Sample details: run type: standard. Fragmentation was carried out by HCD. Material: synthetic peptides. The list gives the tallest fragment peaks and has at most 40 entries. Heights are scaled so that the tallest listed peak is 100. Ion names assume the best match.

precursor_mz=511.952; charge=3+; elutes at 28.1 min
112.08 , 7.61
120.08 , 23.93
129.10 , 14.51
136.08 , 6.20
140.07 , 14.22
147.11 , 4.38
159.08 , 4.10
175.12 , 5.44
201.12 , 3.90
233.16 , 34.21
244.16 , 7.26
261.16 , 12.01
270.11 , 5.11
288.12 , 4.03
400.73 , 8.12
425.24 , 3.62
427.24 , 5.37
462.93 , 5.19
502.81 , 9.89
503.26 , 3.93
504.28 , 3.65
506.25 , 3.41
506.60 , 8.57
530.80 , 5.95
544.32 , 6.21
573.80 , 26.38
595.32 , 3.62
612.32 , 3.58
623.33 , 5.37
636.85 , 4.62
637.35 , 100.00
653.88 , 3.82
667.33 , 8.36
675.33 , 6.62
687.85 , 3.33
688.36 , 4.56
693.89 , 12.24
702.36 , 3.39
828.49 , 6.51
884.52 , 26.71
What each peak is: F immonium = 120.08, y1 = 175.12, int. VT = 201.12, a2 = 233.16, b2 = 261.16, y11+++ = 425.24, y12+++ = 462.93, y4 = 504.28, y9++ = 544.32, y11++ = 637.35, y12++ = 693.89, y7 = 828.49
Top hit: FLGEMKPVKVTER 99%
Mods: none | Formula: C69H116N18O19S | Theoretical neutral mass: 1532.8385 Da | Intensity explained: 50% | Measured neutral mass: 1532.834 Da | Residues whose order the peaks leave open: G3-E4, M5-K6, P7-K9, V10-E12